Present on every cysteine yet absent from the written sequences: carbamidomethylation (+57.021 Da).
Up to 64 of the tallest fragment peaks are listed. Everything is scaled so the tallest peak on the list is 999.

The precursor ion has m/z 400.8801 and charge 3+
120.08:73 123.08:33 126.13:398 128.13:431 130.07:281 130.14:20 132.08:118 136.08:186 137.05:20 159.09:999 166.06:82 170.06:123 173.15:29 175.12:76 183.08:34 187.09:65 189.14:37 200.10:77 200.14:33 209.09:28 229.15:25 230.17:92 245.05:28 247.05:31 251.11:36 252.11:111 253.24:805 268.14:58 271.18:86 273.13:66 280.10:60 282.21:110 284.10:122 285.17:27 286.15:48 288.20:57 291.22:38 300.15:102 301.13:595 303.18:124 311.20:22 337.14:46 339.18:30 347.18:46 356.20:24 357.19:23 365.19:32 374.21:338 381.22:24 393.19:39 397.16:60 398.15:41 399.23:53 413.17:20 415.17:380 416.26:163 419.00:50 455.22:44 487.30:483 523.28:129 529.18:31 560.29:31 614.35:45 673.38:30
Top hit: YHNLWAQRL
Chance of being right: 99%
Monoisotopic mass: 1199.6200 Da | Precursor mass error: -1.3 ppm | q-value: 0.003 | Neutral mass: 1199.618 Da | Order not shown by the fragments: Y1-H2, R8-L9
Explained peaks: 136.08 -> Imm-Y, 159.09 -> Imm-W, 200.10 -> int(AQ), 252.11 -> int(HN), 271.18 -> y2-NH3, 273.13 -> a2, 285.17 -> int(QR), 288.20 -> y2, 301.13 -> b2, 356.20 -> int(AQR), 365.19 -> int(HNL), 393.19 -> b6(2+), 397.16 -> b3-H2O, 398.15 -> b3-NH3, 399.23 -> y3-NH3, 415.17 -> b3, 416.26 -> y3, 487.30 -> y4, 673.38 -> y5

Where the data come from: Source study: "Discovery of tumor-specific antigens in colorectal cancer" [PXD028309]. The biological material was derived from Homo sapiens. The sample: material: colon tissue (tumor and matched normal adjacent tissue); clinical group: colorectal cancer patient; extract: MHC class I immunoprecipitation (W6/32); tmt channels: normal adjacent tissue (126) and tumor (127N). The peptides under study were measured in the absence of a protease digestion step. For these measurements the instrument was Orbitrap Exploris 480.